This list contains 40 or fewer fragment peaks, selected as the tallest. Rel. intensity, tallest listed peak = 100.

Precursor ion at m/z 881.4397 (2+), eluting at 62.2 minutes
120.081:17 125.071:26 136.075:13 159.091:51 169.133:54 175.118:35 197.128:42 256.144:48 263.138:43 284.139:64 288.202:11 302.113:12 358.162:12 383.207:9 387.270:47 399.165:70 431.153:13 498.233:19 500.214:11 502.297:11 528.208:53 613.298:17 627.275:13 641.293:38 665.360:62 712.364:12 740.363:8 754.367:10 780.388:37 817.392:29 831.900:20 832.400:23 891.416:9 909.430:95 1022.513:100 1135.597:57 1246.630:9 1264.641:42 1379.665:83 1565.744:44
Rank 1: VPWDELIEDYDVIR 99%
Formula: C81H120N18O26
Intensity explained: 89%
Bond coverage: 13 of 13
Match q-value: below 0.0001
Stretches of unproven order: none
Marked peaks:
| m/z | ion |
|---|---|
| 1022.513 | y8 |
| 909.430 | y7 |
| 1379.665 | y11 |
| 399.165 | PWD internal |
| 284.139 | PW internal |
| 665.360 | y5 |
| 1135.597 | y9 |
| 169.133 | a2 |
| 528.208 | PWDE internal |
| 159.091 | Imm-W |
| 256.144 | PW-CO internal |
| 387.270 | y3 |
| 1565.744 | y12 |
| 1264.641 | y10 |
| 197.128 | b2 |
| 641.293 | PWDEL internal |
| 780.388 | y6 |
| 175.118 | y1 |
| 832.400 | y13(2+) isotope |
| 831.900 | y13(2+) |
| 498.233 | b4 |
| 431.153 | WDE internal |
| 627.275 | b5 |
| 136.075 | Imm-Y |
| 358.162 | DEL internal |
| 302.113 | WD internal |
| 712.364 | a6 |
| 288.202 | y2 |
| 502.297 | y4 |
| 383.207 | b3 |
| 1246.630 | y10-H2O |
| 891.416 | y7-H2O |
| 740.363 | b6 |

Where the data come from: Proteins were subjected to digestion with trypsin. Instrument = Q Exactive; fragmentation = HCD.